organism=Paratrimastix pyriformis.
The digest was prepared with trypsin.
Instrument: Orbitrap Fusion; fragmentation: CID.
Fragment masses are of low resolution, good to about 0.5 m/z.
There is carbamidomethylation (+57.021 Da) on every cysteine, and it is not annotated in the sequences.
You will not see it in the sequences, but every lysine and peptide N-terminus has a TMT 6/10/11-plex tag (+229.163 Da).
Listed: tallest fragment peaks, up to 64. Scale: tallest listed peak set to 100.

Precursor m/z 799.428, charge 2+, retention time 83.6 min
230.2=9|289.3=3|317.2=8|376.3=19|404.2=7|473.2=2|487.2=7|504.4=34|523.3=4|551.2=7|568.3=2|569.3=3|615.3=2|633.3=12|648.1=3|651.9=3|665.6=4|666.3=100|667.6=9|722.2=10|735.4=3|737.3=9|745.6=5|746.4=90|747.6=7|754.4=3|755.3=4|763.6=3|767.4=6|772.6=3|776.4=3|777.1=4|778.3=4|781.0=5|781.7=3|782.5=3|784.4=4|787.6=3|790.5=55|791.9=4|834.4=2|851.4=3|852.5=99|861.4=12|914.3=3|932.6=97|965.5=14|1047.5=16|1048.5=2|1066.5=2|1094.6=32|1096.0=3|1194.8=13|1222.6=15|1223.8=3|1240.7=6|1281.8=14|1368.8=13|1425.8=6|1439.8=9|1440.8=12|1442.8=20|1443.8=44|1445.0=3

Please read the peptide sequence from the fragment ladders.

With a charge of 2+, the precursor at m/z 799.428 amounts to 1596.841 Da as a neutral molecule.

The y series is read from the C-terminus and starts from water plus a proton (19.018):
y2 504.4: +485.4 = maybe K(+229.16) + Q; order not shown
y3 633.3: +128.9 = E
y4 746.4: +113.1 = L/I
y5 861.4: +115.0 = D
y6 932.6: +71.2 = A
y7 1047.5: +114.9 = D
y8 1194.8: +147.3 = F
y9 1281.8: +87.0 = S
Gap between the last y ion and the whole peptide (MH+): 316.0 = S with the terminal +229.16

Take a proton (1.007) as the start and read the b series from the N-terminus:
b1 317.2: +316.2 = S with the terminal +229.16
b2 404.2: +87.0 = S
b3 551.2: +147.0 = F
b4 666.3: +115.1 = D
b5 737.3: +71.0 = A
b6 852.5: +115.2 = D
b7 965.5: +113.0 = L/I
b8 1094.6: +129.1 = E
b9 1222.6: +128.0 = Q
Whole peptide (MH+, less water) minus the last b ion: 357.2 = K(+229.16)

SSFDADLEQK matches; calculated mass 1596.840 Da. Telling L from I takes more than these masses.

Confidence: very strong
Assigned peaks: 666.3 -> b4+, 852.5 -> b6+, 932.6 -> y6+, 746.4 -> y4+, 790.5 -> p-H2O++, 504.4 -> y2+, 1094.6 -> b8+, 376.3 -> y1+ or a2+, 1047.5 -> y7+, 1222.6 -> b9+, 1281.8 -> y9+, 965.5 -> b7+, 1194.8 -> y8+, 633.3 -> y3+, 861.4 -> y5+, 737.3 -> b5+, 317.2 -> b1+, 487.2 -> y2-NH3+, 404.2 -> b2+, 551.2 -> b3+, 523.3 -> a3+, 1223.8 -> b9+ M+1, 289.3 -> a1+, 1048.5 -> y7+ M+1, 1066.5 -> a8+, 834.4 -> b6-H2O+, 615.3 -> y3-H2O+